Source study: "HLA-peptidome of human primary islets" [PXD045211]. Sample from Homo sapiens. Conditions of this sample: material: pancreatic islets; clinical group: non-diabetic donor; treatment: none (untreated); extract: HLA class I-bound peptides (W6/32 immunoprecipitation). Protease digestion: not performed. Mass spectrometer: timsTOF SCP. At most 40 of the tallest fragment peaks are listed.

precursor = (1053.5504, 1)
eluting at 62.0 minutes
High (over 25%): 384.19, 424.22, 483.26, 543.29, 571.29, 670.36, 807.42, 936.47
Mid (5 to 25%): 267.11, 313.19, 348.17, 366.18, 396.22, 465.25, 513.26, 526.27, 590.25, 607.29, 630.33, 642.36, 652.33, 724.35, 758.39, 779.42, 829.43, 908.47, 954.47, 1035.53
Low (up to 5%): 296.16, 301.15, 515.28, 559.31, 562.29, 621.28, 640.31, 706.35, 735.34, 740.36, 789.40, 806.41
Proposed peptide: [-17.0265]-QLAQFVHEV
Match probability: 99%
PTMs: cyclisation to pyroglutamate on the N-terminus
Calculated mass: 1052.5291 Da
Bond coverage: 7 of 8
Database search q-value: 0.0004
Precursor neutral mass: 1052.543 Da
Annotated peaks: {"267.11": "internal HE", "296.16": "b3", "313.19": "internal LAQ", "366.18": "y3-H2O", "384.19": "y3", "396.22": "a4", "424.22": "b4", "465.25": "y4-H2O", "483.26": "y4", "513.26": "internal FVHE", "543.29": "a5", "571.29": "b5", "630.33": "y5", "642.36": "a6", "670.36": "b6", "758.39": "y6", "779.42": "a7", "789.40": "b7-H2O", "807.42": "b7", "829.43": "y7", "908.47": "a8", "936.47": "b8", "1035.53": "prec-H2O"}